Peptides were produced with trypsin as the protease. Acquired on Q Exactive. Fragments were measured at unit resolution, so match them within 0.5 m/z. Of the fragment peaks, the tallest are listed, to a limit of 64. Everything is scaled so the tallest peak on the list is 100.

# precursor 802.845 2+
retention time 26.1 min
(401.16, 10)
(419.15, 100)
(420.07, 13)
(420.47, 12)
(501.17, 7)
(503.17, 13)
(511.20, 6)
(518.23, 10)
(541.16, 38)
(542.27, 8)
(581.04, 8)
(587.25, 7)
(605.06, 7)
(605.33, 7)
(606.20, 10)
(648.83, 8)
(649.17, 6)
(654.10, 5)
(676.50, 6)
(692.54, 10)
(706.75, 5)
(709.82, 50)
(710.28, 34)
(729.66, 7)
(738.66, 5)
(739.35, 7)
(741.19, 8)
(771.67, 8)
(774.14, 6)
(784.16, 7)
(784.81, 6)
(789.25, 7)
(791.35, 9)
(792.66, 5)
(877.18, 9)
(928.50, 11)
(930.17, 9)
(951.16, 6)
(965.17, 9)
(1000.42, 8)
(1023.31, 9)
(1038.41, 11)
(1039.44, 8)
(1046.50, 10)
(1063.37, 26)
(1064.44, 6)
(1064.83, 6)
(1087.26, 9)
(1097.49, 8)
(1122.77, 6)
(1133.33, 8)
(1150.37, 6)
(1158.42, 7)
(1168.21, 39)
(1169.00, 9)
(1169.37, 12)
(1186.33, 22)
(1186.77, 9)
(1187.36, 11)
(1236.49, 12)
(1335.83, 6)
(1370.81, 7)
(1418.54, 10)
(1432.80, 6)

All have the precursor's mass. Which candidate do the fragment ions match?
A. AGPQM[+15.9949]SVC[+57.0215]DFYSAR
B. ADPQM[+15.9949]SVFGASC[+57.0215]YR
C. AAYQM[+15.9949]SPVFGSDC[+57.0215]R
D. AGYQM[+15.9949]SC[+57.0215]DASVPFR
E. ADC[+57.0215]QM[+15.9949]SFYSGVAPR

Candidate D. The b and y ions that match come to 2 for A, 3 for B, 3 for C, 12 for D and 2 for E.

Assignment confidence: 99%
Peak labels:
- 419.15: y(3)
- 518.23: y(4)
- 605.33: y(5)
- 791.35: y(7)
- 1038.41: y(9)
- 738.66: y(12) 2+
- 420.07: b(4)
- 654.10: b(6)
- 1000.42: b(9)
- 1087.26: b(10)
- 1186.33: b(11)
- 401.16: y(3)-H2O
- 501.17: y(4)-NH3
- 587.25: y(5)-H2O
- 1158.42: a(11)
- 1039.44: y(9) 13C